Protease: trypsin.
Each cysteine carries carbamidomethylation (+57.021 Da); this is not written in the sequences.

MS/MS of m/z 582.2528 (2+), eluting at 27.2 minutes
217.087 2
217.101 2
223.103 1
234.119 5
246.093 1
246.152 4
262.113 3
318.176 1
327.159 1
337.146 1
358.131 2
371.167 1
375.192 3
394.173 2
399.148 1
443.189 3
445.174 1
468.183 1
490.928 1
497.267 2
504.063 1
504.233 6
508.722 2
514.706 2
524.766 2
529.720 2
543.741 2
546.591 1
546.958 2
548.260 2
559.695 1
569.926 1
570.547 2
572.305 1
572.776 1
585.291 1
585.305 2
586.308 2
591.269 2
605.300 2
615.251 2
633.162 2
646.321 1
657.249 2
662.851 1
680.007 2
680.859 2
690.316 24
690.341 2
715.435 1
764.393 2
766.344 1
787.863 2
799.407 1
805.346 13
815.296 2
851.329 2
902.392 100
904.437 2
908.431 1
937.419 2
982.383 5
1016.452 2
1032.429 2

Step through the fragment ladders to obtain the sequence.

The precursor's neutral mass is 1162.491 Da, given m/z 582.2528 and charge 2+.

y ladder as read from the C-terminus, with water plus a proton (19.018) as the base:
y2 246.152: +227.134 = a gap that could be A + R, or L/I + N, or Q + V
y3 375.192: +129.040 = E
y4 504.233: +129.041 = E
y5 690.316: +186.083 = W
y6 805.346: +115.030 = D
y7 902.392: +97.046 = P
y8 1016.452: +114.060 = N
Gap between the last y ion and the whole peptide (MH+): 147.05 = F

Partial sequence: FNPDWEE[227.134].

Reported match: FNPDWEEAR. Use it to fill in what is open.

227.134 Da is AR, whose residues add up to 227.138.
The whole peptide comes to 1162.504 Da, against 1162.491 measured.

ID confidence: 0.99
Matched peaks: 246.152 -> y2; 375.192 -> y3; 504.233 -> y4; 690.316 -> y5; 805.346 -> y6; 902.392 -> y7; 1016.452 -> y8; 508.722 -> y8^2; 262.113 -> b2; 337.146 -> y5-NH3^2; 394.173 -> y6-H2O^2; 443.189 -> y7-NH3^2; 234.119 -> a2; 657.249 -> int. PDWEE